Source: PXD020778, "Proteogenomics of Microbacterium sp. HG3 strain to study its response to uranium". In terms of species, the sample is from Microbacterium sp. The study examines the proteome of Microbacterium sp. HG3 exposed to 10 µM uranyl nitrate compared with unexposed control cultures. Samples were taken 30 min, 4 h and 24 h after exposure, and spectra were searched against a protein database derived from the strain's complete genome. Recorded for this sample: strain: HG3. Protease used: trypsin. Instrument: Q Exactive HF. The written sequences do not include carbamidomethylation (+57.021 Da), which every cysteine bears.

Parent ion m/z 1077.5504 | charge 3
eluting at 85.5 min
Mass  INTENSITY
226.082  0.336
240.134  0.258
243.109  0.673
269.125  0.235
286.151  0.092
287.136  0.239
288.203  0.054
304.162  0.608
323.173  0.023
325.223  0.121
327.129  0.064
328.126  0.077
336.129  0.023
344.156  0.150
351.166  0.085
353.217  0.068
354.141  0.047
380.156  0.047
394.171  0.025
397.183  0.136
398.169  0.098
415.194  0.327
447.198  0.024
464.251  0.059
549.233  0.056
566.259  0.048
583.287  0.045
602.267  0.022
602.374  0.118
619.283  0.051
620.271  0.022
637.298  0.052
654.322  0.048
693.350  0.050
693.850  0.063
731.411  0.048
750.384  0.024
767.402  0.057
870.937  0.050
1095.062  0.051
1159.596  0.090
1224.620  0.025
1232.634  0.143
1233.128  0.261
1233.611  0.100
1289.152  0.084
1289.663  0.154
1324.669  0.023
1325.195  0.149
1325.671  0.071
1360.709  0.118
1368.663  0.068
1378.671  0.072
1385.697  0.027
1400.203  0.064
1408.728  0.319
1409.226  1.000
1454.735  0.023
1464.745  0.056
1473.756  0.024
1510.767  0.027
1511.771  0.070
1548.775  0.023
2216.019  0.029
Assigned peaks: 602.374 [y5]; 731.411 [y6 +E]; 1385.697 [y12]; 693.350 [y12^2]; 870.937 [y16^2]; 1095.062 [y20^2]; 1232.634 [y22^2 +FQ]; 1289.152 [y23^2 +I]; 1324.669 [y24^2 +A]; 1408.728 [y26^2 +PA]; 287.136 [b3 +ATN]; 415.194 [b4 +Q]; 583.287 [b6 +PA]; 654.322 [b7 +A]; 767.402 [b8 +I]; 1368.663 [y12-NH3]; 1400.203 [y26-NH3^2]; 269.125 [b3-H2O]; 397.183 [b4-H2O]; 398.169 [b4-NH3]; 566.259 [b6-NH3]; 637.298 [b7-NH3]; 750.384 [b8-NH3]; 1473.756 [b14-NH3]; 240.134 [int(PAA)]; 243.109 [int(GGQ)]; 344.156 [int(TNQ)]; 353.217 [int(PAAI)]; 693.850 [y12^2 isotope]; 1233.128 [y22^2 isotope]; 1289.663 [y23^2 isotope]; 1409.226 [y26^2 isotope]
Proposed peptide: ATNQPAAIFQSFTIGGQLPHFSGEEGTLRR
Match confidence: very likely, 90%
Molecular formula: C143H220N42O44; Precursor error: +0.8 ppm; Explained intensity: 65%; Bonds covered: 10 of 29; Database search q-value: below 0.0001; Protein: ABC transporter substrate-binding protein (MLI01_17770, A0A4Y4B843); Protein positions: 286-315; Observed mass: 3229.629 Da